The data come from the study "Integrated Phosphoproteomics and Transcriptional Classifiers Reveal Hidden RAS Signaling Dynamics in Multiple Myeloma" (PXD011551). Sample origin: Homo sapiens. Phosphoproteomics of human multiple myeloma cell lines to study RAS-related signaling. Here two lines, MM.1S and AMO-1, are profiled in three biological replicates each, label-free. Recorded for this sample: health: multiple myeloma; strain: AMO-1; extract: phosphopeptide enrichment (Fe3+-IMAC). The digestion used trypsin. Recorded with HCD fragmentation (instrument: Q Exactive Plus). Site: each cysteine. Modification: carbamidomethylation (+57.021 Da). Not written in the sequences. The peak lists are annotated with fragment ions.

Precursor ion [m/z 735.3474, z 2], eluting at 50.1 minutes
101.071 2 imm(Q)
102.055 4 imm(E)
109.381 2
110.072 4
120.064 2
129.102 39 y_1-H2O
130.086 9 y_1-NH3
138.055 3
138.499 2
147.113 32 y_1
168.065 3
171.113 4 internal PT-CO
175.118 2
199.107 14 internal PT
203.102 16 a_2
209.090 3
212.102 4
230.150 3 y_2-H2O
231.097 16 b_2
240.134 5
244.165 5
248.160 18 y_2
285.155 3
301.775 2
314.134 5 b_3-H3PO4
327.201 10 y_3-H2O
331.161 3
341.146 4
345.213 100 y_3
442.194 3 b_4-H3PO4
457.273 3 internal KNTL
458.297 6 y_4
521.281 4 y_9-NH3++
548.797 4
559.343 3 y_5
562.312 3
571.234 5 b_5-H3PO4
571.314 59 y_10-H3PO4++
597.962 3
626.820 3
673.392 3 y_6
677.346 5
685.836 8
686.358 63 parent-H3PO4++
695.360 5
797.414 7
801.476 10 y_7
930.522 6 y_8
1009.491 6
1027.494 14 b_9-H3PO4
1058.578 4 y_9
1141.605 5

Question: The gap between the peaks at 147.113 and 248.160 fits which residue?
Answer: The difference is 101.047, which corresponds to threonine (T), residue mass 101.048.

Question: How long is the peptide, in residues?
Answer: It has 12 residues.

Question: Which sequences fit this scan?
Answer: TET(ph)QEKNTLPTK
Match confidence: very high, 99%